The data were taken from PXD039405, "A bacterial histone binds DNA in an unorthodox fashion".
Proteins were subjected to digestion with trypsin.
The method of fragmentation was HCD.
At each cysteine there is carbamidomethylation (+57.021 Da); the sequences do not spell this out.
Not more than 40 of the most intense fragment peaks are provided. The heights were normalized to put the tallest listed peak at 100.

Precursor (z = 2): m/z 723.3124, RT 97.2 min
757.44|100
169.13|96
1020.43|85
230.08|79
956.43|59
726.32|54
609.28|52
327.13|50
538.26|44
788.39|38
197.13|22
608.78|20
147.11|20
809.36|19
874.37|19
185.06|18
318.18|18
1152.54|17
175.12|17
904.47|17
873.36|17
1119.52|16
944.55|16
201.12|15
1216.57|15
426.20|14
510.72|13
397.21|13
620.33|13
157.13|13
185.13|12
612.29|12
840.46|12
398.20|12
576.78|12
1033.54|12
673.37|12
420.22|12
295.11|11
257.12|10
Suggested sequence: DNPVFM(+15.99)GMGYGNK [high]
Molecular formula: C62H92N16O20S2 | Monoisotopic mass: 1444.6115 Da | Error: -0.9 ppm | Backbone bonds with an ion: 8 of 12 | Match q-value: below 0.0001 | Taxon: Bdellovibrio bacteriovorus | Order not fixed by the main ion series: D1-N2, G7-M8, G9-Y10, G11-N12
Peak labels: 147.11 is y1 | 169.13 is int PV-CO | 197.13 is int PV | 230.08 is b2 | 295.11 is int FM(+15.99) | 318.18 is y3 | 327.13 is b3 | 398.20 is a4 | 426.20 is b4 | 510.72 is y9 2+ | 538.26 is y5 | 576.78 is y11-CH4SO 2+ | 608.78 is y11 2+ | 726.32 is y7 | 809.36 is y8-CH4SO | 873.36 is y8 | 874.37 is y8 13C | 956.43 is y9-CH4SO | 1020.43 is y9 | 1119.52 is y10 | 1216.57 is y11